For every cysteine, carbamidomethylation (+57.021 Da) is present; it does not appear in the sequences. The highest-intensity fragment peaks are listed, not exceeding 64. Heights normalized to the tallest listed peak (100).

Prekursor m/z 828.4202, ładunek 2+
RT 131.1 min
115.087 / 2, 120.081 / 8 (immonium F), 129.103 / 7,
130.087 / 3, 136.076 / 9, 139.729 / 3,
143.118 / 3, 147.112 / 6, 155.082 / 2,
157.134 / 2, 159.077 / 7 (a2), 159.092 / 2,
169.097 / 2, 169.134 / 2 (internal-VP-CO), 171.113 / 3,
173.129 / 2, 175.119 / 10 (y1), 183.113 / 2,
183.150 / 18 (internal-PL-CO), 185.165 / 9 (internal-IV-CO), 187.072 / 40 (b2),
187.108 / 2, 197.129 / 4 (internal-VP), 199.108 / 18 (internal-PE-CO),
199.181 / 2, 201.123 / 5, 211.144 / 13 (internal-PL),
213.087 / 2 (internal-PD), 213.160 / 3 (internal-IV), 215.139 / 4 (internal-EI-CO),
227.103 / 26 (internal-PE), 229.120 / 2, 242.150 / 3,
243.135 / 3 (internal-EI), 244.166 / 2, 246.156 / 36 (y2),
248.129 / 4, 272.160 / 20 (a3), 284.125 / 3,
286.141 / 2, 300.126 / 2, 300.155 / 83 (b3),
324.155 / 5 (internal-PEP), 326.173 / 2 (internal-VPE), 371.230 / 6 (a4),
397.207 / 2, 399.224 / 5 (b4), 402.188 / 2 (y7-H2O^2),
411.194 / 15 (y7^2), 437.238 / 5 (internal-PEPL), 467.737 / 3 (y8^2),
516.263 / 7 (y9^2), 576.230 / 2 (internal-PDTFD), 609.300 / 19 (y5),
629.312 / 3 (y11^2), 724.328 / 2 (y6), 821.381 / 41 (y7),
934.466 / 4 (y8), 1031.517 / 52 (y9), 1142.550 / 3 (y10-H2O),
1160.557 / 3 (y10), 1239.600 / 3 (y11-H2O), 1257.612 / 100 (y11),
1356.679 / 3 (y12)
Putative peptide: GEIVPEPLPDTFDAR (99%)
Modified residues: none; Chemical formula: C74H114N18O25; Mass error: +3.4 ppm; Matched intensity: 88%; Backbone bonds with an ion: 11 of 14; Source protein: Cathepsin B-like cysteine proteinase 3 (cpr-3, P43507); Residues: 85-99; Organism: Caenorhabditis elegans; Observed mass: 1654.826 Da

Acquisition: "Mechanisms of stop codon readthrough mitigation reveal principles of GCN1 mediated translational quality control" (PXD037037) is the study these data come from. Species listed for the study: Caenorhabditis elegans and Homo sapiens. Proteolytic enzyme: trypsin. The spectra come from Q Exactive HF, and fragmentation was by HCD.